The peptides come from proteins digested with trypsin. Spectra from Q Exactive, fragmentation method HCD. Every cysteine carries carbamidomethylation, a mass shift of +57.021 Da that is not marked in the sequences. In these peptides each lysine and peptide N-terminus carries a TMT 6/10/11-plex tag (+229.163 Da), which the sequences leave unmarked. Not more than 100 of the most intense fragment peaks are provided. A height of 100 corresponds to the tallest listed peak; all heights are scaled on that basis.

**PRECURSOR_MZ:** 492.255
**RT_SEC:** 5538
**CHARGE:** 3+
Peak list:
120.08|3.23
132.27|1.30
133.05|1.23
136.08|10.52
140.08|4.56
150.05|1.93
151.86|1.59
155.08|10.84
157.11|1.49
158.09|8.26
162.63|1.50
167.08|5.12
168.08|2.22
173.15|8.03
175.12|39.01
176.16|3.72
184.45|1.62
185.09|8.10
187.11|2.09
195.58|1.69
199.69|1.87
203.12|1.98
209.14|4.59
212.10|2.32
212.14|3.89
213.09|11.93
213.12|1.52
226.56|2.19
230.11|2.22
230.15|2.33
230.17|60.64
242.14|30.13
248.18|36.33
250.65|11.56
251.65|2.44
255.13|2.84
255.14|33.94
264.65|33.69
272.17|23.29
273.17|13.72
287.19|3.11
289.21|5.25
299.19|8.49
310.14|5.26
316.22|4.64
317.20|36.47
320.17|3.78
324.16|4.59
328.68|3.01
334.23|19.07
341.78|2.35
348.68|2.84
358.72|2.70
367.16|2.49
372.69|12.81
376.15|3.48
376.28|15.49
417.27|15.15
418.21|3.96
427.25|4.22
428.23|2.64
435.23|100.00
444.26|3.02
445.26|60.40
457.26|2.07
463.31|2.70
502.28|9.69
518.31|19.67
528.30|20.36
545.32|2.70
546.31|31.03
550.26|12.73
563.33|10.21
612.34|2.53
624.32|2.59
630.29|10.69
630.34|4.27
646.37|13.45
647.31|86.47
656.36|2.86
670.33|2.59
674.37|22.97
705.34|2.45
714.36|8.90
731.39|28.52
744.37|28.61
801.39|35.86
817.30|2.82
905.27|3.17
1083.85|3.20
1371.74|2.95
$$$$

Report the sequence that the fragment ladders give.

Precursor m/z 492.255, charge 3+, neutral mass 1473.743 Da.

y series, read from the C-terminus, beginning at water plus a proton (19.018):
y1 175.12: +156.10 = R
y2 272.17: +97.05 = P
y3 435.23: +163.06 = Y
y4 550.26: +115.03 = D
y5 647.31: +97.05 = P
y6 744.37: +97.06 = P
y7 801.39: +57.02 = G
MH+ minus the last y ion: 673.36 = an unread stretch

b ladder as read from the N-terminus, with a proton (1.007) as the base:
b1 317.20: +316.19 = S with the terminal +229.16
b2 445.26: +128.06 = Q
b3 546.31: +101.05 = T
b4 674.37: +128.06 = Q
b5 731.39: +57.02 = G

The peptide matched here is SQTQGPPDYPR; its mass is calculated as 1473.741 Da.

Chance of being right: 0.99
Peak annotations:
* 435.23 = y3
* 647.31 = y5
* 230.17 = whole tag
* 445.26 = b2
* 175.12 = y1
* 317.20 = b1
* 801.39 = y7
* 255.14 = y2-NH3
* 546.31 = b3
* 744.37 = y6
* 731.39 = b5
* 272.17 = y2
* 674.37 = b4
* 528.30 = b3-H2O
* 518.31 = a3
* 417.27 = a2
* 646.37 = a4
* 372.69 = y6 2+
* 550.26 = y4
* 213.09 = internal PD
* 155.08 = internal GP
* 630.29 = y5-NH3
* 136.08 = imm(Y)
* 714.36 = b5-NH3
* 158.09 = y1-NH3
* 185.09 = internal PD-CO
* 310.14 = internal PPD
* 289.21 = a1
* 324.16 = y5 2+
* 427.25 = b2-H2O
* 418.21 = y3-NH3
* 376.15 = internal PDY
* 656.36 = b4-H2O
* 428.23 = b2-NH3
* 367.16 = internal GPPD
* 212.10 = internal QT-H2O
* 230.11 = internal QT
* 157.11 = y1-H2O